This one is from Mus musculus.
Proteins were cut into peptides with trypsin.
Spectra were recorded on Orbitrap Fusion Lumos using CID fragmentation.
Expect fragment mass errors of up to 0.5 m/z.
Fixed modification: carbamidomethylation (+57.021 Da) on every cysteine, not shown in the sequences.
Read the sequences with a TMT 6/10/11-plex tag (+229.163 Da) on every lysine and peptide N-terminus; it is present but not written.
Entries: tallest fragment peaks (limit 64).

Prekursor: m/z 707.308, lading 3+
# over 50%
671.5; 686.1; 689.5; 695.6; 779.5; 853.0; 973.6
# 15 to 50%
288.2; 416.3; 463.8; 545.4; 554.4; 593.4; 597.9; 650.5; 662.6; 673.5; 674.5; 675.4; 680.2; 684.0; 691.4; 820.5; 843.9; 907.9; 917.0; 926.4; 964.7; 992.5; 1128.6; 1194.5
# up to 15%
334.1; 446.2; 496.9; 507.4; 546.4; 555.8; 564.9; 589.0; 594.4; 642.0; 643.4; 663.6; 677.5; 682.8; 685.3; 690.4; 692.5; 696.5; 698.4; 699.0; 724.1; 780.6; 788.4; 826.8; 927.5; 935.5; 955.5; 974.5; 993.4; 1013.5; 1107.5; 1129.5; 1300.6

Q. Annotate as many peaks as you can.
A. 288.2: y2, 416.3: y3, 446.2: b2, 463.8: b6++, 496.9: y8++, 545.4: y4, 546.4: y4 iso1, 554.4: y9++, 555.8: b8-H2O++, 564.9: b8++, 593.4: b3 or b9++, 597.9: y10++, 642.0: b10-H2O++, 650.5: b4, 671.5: y11++, 673.5: y5, 779.5: b5, 780.6: b5 iso1, 788.4: b12++, 820.5: y6, 843.9: b13-H2O++, 853.0: b13++, 907.9: b14-H2O++, 917.0: b14++, 926.4: b6, 927.5: b6 iso1, 935.5: y7, 964.7: b15-H2O++, 973.6: b15++, 992.5: y8, 993.4: y8 iso1, 1013.5: b7, 1107.5: y9, 1128.6: b8, 1129.5: b8 iso1, 1194.5: y10, 1300.6: b10

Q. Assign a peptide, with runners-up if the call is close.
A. DTFGEM[Oxidation]SDGDM[Oxidation]QEQLR 0.99

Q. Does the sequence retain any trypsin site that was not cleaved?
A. The peptide contains none.

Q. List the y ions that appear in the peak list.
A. y2, y3, y4, y5, y6, y7, y8, y9, y10 and y11.

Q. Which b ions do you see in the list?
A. b2, b4, b5, b6, b7, b8, b10, b12, b13, b14 and b15.